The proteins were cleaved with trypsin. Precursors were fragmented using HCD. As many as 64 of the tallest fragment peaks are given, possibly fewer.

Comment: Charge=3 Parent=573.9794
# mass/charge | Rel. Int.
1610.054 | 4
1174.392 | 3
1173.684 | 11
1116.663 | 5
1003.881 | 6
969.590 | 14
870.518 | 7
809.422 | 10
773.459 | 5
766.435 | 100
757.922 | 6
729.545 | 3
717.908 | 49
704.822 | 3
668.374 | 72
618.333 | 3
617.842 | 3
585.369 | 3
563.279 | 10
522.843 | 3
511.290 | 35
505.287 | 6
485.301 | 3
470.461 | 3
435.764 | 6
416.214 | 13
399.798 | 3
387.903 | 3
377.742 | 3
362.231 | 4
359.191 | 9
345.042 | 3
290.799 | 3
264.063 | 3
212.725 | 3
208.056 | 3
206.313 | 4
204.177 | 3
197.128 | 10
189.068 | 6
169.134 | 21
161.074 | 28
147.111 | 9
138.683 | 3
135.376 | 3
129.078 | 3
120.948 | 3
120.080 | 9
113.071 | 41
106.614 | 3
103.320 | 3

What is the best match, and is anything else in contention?
GMPVTARVVFVFGPDK
ID confidence: confident, 99%

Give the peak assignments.
120.080 is F immonium; 147.111 is y1; 161.074 is a2; 169.134 is internal PV-CO; 189.068 is b2; 197.128 is internal PV; 359.191 is y3; 416.214 is y4; 511.290 is y14 3+; 563.279 is y5; 617.842 is y11 2+; 668.374 is y12 2+; 717.908 is y13 2+; 757.922 is y14-NH3 2+; 766.435 is y14 2+; 809.422 is y7